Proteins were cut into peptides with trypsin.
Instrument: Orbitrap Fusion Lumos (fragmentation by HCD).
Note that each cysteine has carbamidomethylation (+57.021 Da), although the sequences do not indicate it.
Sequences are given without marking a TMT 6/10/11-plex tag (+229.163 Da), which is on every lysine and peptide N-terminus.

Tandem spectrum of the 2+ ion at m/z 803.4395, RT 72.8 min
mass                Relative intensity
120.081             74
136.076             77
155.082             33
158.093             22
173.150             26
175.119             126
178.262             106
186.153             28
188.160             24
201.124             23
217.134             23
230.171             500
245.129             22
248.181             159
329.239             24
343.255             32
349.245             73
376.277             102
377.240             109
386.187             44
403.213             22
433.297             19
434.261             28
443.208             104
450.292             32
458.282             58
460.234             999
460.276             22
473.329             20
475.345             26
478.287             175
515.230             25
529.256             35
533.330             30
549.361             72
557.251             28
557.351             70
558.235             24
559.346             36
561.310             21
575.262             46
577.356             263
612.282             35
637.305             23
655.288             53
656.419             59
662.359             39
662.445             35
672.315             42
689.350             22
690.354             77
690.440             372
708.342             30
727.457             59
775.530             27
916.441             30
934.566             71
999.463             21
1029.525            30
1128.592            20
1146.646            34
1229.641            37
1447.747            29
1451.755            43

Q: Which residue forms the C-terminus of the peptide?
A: Residue: arginine (R).

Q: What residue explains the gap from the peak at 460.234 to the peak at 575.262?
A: The two peaks differ by 115.028; this matches asparagine (N) with deamidation, residue mass 115.027.

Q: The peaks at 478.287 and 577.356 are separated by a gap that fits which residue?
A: A gap of 99.069 fits valine (V), residue mass 99.068.

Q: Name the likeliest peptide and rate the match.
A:
  FTVLLMPN(deam)GPMR (prob. 99%)

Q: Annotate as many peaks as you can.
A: 175.12 y1, 403.21 y3, 460.23 y4, 575.26 y5, 672.32 y6, 916.44 y8, 1029.53 y9, 1128.59 y10, 1229.64 y11, 377.24 b1, 478.29 b2, 577.36 b3, 690.44 b4, 934.57 b6, 1146.65 b8, 158.09 y1-17, 386.19 y3-17, 443.21 y4-17, 558.24 y5-17, 655.29 y6-17, 460.28 b2-18, 559.35 b3-18, 349.25 a1, 450.29 a2, 549.36 a3, 662.45 a4, 155.08 internal GP, 201.12 internal TV, 120.08 F immonium, 230.17 whole tag

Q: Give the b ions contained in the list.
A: b1, b2, b3, b4, b6 and b8.